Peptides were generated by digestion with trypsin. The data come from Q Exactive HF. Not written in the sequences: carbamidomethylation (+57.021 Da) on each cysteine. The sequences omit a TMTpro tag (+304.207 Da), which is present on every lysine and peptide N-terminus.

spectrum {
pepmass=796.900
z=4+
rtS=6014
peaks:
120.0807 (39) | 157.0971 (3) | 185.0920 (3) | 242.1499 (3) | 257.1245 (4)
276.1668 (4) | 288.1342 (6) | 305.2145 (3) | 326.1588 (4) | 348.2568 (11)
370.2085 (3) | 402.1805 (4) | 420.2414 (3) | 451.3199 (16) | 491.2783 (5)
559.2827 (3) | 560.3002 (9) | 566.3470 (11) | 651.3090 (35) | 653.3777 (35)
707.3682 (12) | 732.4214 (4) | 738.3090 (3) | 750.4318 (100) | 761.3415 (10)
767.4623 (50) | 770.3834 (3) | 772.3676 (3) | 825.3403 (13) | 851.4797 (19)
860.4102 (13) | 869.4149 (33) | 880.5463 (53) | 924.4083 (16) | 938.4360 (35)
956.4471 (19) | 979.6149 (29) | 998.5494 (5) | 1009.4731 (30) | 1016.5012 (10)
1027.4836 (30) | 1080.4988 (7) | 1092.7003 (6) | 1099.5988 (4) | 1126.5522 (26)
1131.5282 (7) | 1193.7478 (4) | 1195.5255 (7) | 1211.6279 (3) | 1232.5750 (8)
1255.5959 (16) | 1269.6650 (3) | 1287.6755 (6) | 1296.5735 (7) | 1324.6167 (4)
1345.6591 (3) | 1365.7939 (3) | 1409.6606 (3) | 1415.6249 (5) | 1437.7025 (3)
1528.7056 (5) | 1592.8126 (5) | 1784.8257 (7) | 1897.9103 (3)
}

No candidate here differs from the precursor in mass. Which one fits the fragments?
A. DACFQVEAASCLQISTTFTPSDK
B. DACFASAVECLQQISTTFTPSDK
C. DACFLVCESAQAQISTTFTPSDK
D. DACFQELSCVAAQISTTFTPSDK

B, sequence DACFASAVECLQQISTTFTPSDK. The matched b and y ions number 13 for A, 20 for B, 13 for C and 15 for D.

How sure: almost certain
Annotated peaks: immonium F 120.0807; PS-CO internal 157.0971; PS internal 185.0920; LQ internal 242.1499; QQ internal 257.1245; intact tag 305.2145; LQQ internal 370.2085; CLQ internal 402.1805; b1 420.2414; y1 451.3199; b2 491.2783; y2 566.3470; b3 651.3090; y3 653.3777; y4-H2O 732.4214; y4 750.4318; y5 851.4797; b5 869.4149; b6-H2O 938.4360; b6 956.4471; y6 998.5494; b7-H2O 1009.4731; b7 1027.4836; y7 1099.5988; b8 1126.5522; b9 1255.5959; y9-H2O 1269.6650; y9 1287.6755; b10 1415.6249; b11 1528.7056; b13 1784.8257; b14 1897.9103
Probably co-isolated: YSVLLVLTDGVVSDM(ox)AETR, 3+, precursor 796.76. Ions: y2 276.1668; y6 738.3090; b4 767.4623; y7 825.3403; b5 880.5463; y8 924.4083; b6 979.6149; y10 1080.4988; b7 1092.7003; b8 1193.7478; y11 1195.5255; y12 1296.5735; b10 1365.7939; y13 1409.6606